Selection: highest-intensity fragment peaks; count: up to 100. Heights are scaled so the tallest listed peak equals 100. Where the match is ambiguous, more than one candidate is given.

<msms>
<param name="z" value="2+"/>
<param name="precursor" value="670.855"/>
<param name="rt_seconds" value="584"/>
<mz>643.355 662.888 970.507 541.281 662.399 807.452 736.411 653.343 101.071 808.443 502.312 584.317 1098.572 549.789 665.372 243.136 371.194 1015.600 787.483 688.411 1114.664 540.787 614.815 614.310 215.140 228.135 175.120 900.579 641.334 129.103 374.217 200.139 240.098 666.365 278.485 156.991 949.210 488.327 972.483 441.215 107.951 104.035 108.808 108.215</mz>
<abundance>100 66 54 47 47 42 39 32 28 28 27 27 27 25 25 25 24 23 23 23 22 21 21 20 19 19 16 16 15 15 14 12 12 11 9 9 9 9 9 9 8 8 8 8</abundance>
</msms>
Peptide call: IEQYAAYKAQR, probability 0.99
PTMs: none; Formula: C60H93N17O18; Matched intensity: 43%; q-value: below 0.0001; From protein: DNA polymerase I (polA, A0A8S0WPX1); Residues: 66-76; Observed mass: 1339.695 Da; Order taken from the database: A9-Q10
Ions assigned:
  101.071 Imm-Q
  175.120 y1+
  215.140 a2+
  243.136 b2+
  371.194 b3+
  374.217 y3+
  502.312 y4+
  541.281 y9-NH3++
  549.789 y9++
  614.310 y10++
  614.815 y10++ isotope
  665.372 y5+
  736.411 y6+
  807.452 y7+
  970.507 y8+
  1098.572 y9+

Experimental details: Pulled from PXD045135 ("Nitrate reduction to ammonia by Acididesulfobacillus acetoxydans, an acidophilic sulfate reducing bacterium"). Species of origin: Acididesulfobacillus acetoxydans. Sample details: strain: DSM 29876; material: cells; medium: anoxic basal medium with glycerol and yeast extract; time: mid-exponential phase; treatment: nitrate as electron acceptor (20 mM nitrate). Digested with trypsin. The instrument in this experiment was Orbitrap Exploris 480; ions were fragmented by HCD.